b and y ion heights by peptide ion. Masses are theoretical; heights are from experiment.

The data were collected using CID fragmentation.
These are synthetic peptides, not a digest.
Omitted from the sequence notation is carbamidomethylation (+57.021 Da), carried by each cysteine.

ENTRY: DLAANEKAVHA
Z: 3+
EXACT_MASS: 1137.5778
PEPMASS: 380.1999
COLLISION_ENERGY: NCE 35
n,mz,INTENSITY %,annotation
1,229.118,8,b2
2,300.155,2,b3
3,371.193,6,b4
4,371.690,3,b7²⁺
5,420.222,26,y8²⁺
6,455.741,100,y9²⁺
7,512.283,4,y10²⁺
8,525.314,3,y5

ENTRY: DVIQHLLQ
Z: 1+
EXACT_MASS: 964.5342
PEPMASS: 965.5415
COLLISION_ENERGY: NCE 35
n,mz,INTENSITY %,annotation
1,510.303,7,y4
2,593.304,23,b5
3,638.362,3,y5
4,706.388,82,b6
5,751.446,4,y6
6,819.472,100,b7
7,850.515,4,y7

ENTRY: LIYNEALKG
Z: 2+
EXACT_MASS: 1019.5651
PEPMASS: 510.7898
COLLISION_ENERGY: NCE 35
n,mz,INTENSITY %,annotation
1,204.134,6,y2
2,227.175,22,b2
3,317.218,2,y3
4,388.255,2,y4
5,390.239,3,b3
6,397.706,5,y7²⁺
7,473.274,14,b8²⁺
8,631.341,8,y6
9,633.324,2,b5
10,704.361,3,b6
11,794.404,100,y7
12,817.445,18,b7
13,907.488,2,y8

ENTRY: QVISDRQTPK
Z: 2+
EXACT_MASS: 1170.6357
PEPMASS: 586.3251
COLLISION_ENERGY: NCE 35
n,mz,INTENSITY %,annotation
1,228.134,17,b2
2,244.166,62,y2
3,315.190,21,y5²⁺
4,341.218,13,b3
5,345.213,9,y3
6,372.704,4,y6²⁺
7,414.222,2,b7²⁺
8,416.220,11,y7²⁺
9,428.250,6,b4
10,472.762,43,y8²⁺
11,473.272,13,y4
12,513.272,32,b9²⁺
13,522.296,34,y9²⁺
14,543.277,34,b5
15,629.373,100,y5
16,699.378,13,b6
17,744.400,13,y6
18,827.437,11,b7
19,831.432,47,y7
20,928.485,77,b8
21,944.516,68,y8
22,1025.537,6,b9
23,1043.584,4,y9

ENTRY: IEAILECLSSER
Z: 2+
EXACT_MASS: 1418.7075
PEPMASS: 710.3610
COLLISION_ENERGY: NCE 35
n,mz,INTENSITY %,annotation
1,243.134,19,b2
2,304.162,7,y2
3,314.171,29,b3
4,391.194,46,y3
5,427.255,40,b4
6,478.226,65,y4
7,497.237,4,y8²⁺
8,540.339,25,b5
9,553.779,4,y9²⁺
10,589.298,21,y10²⁺
11,591.310,21,y5
12,653.819,9,y11²⁺
13,669.382,25,b6
14,751.340,54,y6
15,829.412,19,b7
16,880.383,93,y7
17,942.496,37,b8
18,993.467,100,y8
19,1029.529,22,b9
20,1106.551,21,y9
21,1116.561,4,b10
22,1177.588,41,y10
23,1245.603,6,b11

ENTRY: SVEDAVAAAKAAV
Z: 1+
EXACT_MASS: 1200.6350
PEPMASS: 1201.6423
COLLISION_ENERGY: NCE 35
n,mz,INTENSITY %,annotation
1,388.255,4,y4
2,431.177,1,b4
3,459.293,3,y5
4,502.214,2,b5
5,530.330,5,y6
6,601.283,11,b6
7,672.320,4,b7
8,700.435,1,y8
9,743.357,13,b8
10,771.472,4,y9
11,814.394,28,b9
12,942.489,10,b10
13,1013.526,100,b11
14,1015.542,3,y11
15,1084.563,86,b12

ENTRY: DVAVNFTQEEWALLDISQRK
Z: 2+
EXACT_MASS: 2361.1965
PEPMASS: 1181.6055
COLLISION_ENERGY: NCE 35
n,mz,INTENSITY %,annotation
1,385.208,5,b4
2,431.272,3,y3
3,499.251,5,b5
4,518.305,42,y4
5,615.354,7,y10²⁺
6,631.389,100,y5
7,646.320,12,b6
8,744.396,3,y12²⁺
9,746.416,65,y6
10,747.367,50,b7
11,858.949,7,y14²⁺
12,859.500,62,y7
13,875.426,17,b8
14,932.484,22,y15²⁺
15,972.584,65,y8
16,989.505,55,y16²⁺
17,1004.468,17,b9
18,1039.039,57,y17²⁺
19,1043.621,65,y9
20,1108.553,25,b19²⁺
21,1133.511,60,b10
22,1229.700,48,y10
23,1319.590,13,b11
24,1358.743,35,y11
25,1390.627,15,b12
26,1487.785,23,y12
27,1503.711,15,b13
28,1615.844,12,y13
29,1616.796,38,b14
30,1716.891,25,y14
31,1731.822,5,b15
32,1844.906,2,b16
33,1863.960,7,y15
34,1978.003,8,y16

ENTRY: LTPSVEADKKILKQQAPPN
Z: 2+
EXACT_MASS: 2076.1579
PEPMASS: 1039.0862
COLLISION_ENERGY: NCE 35
n,mz,INTENSITY %,annotation
1,327.166,47,y3
2,398.203,9,y4
3,399.224,12,b4
4,526.262,6,y5
5,535.298,6,b10²⁺
6,627.335,3,b6
7,632.890,6,y11²⁺
8,648.382,9,b12²⁺
9,654.321,9,y6
10,698.372,3,b7
11,712.430,3,b13²⁺
12,776.459,9,b14²⁺
13,782.416,28,y7
14,790.444,6,y14²⁺
15,813.399,28,b8
16,839.978,3,y15²⁺
17,840.488,41,b15²⁺
18,876.007,88,b16²⁺
19,895.500,25,y8
20,924.533,59,b17²⁺
21,932.020,100,y17²⁺
22,941.494,16,b9
23,973.060,22,b18²⁺
24,982.544,34,y18²⁺
25,1008.584,25,y9
26,1069.589,16,b10
27,1136.679,19,y10
28,1182.673,25,b11
29,1264.774,47,y11
30,1295.757,41,b12
31,1379.801,6,y12
32,1423.852,25,b13
33,1450.838,9,y13
34,1551.911,9,b14
35,1579.880,6,y14
36,1679.969,12,b15
37,1751.006,88,b16

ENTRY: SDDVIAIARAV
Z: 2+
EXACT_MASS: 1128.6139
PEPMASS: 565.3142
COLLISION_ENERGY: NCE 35
n,mz,INTENSITY %,annotation
1,189.123,16,y2
2,203.066,1,b2
3,318.093,11,b3
4,345.224,44,y3
5,416.262,88,y4
6,417.162,44,b4
7,464.285,2,y9²⁺
8,471.256,82,b9²⁺
9,506.775,100,b10²⁺
10,521.798,1,y10²⁺
11,529.346,45,y5
12,530.246,63,b5
13,600.383,87,y6
14,601.283,57,b6
15,713.467,50,y7
16,714.367,80,b7
17,785.404,38,b8
18,812.535,3,y8
19,927.562,4,y9
20,941.505,76,b9
21,1012.542,31,b10

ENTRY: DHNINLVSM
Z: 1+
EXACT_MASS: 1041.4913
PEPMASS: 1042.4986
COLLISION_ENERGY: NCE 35
n,mz,INTENSITY %,annotation
1,367.136,5,b3
2,480.220,10,b4
3,594.263,8,b5
4,676.370,1,y6
5,707.347,36,b6
6,790.413,2,y7
7,806.416,100,b7
8,893.448,28,b8
9,927.472,6,y8